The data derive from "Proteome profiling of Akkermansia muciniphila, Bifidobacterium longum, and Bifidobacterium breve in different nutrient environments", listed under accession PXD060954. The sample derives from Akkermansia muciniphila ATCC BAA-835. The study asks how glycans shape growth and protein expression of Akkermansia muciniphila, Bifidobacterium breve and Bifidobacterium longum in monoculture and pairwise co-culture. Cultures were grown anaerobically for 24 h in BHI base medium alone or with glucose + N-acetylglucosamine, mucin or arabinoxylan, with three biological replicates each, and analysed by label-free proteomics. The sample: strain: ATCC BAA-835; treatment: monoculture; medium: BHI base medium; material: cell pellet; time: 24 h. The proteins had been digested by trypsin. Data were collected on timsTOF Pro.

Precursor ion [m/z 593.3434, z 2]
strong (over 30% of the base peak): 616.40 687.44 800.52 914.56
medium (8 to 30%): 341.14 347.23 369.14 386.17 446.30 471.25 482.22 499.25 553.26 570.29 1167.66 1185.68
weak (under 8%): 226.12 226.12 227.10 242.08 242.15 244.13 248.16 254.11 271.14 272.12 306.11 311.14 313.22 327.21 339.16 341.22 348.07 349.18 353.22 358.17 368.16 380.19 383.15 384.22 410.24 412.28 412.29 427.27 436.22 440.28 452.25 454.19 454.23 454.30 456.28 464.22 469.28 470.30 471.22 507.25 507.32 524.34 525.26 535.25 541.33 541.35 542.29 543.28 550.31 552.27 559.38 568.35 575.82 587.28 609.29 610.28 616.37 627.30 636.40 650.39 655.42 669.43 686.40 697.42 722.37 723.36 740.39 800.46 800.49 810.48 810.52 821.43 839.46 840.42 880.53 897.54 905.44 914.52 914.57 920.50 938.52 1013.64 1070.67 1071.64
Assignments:
y2 248.16
y3 347.23
y4 446.30
y5 559.38
y6 616.40
y7 687.44
y8 800.52
y11 1071.64
b3 271.14
b4 386.17
b5 499.25
b6 570.29
b7 627.30
b8 740.39
b9 839.46
b10 938.52
y7-H2O 669.43
y9-H2O 897.54
b3-NH3 254.11
b4-H2O 368.16
b4-NH3 369.14
b5-NH3 482.22
b6-H2O 552.27
b6-NH3 553.26
b7-H2O 609.29
b7-NH3 610.28
b8-H2O 722.37
b8-NH3 723.36
b10-H2O 920.50
a4 358.17
a5 471.25
a6 542.29
parent 1185.68
internal GVD 272.12
internal AGLV 341.22
Suggested sequence: NGVDLAGLVVTK (near certain)
Formula: C52H92N14O17
Backbone bonds with an ion: 9 of 11
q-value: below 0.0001
Protein: F5/8 type C domain protein (AMLFYP55_01770, A0A6N2RSE9)
Neutral mass: 1184.672 Da
Order taken from the database: G2-V3, T11-K12